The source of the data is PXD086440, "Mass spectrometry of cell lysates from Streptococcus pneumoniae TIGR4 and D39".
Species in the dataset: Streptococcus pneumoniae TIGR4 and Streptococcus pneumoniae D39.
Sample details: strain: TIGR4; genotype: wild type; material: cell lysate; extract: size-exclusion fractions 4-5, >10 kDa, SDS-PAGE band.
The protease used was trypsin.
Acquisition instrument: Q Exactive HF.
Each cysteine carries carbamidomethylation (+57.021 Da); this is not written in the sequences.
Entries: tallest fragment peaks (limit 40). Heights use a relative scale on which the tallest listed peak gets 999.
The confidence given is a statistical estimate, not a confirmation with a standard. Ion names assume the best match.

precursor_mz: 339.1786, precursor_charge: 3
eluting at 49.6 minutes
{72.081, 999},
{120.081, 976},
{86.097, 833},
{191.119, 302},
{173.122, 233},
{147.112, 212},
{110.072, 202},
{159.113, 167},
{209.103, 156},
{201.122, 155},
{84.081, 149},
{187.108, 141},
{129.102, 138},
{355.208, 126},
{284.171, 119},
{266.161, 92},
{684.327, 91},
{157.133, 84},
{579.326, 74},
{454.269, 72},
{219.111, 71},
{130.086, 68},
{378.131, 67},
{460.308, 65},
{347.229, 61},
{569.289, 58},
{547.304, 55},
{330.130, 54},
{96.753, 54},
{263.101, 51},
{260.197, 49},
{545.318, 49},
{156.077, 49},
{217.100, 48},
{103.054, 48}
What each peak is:
147.112 → y1 +K
284.171 → y2 +H
355.208 → y3 +A
684.327 → y6 +DDV
129.102 → y1-H2O
130.086 → y1-NH3
266.161 → y2-H2O
157.133 → a2
191.119 → internal AF-CO
209.103 → internal AH
219.111 → internal AF
263.101 → internal FD
330.130 → internal DDV
378.131 → internal FDD
72.081 → imm. V
84.081 → imm. K-NH3
86.097 → imm. L/I
110.072 → imm. H
120.081 → imm. F
Proposed peptide: IAFDDVAHK (secure)
Modified residues: none; Elemental formula: C46H70N12O14; Error: +0.5 ppm; Intensity explained: 78%; Residues the ladder does not order: I1-F3, D4-V6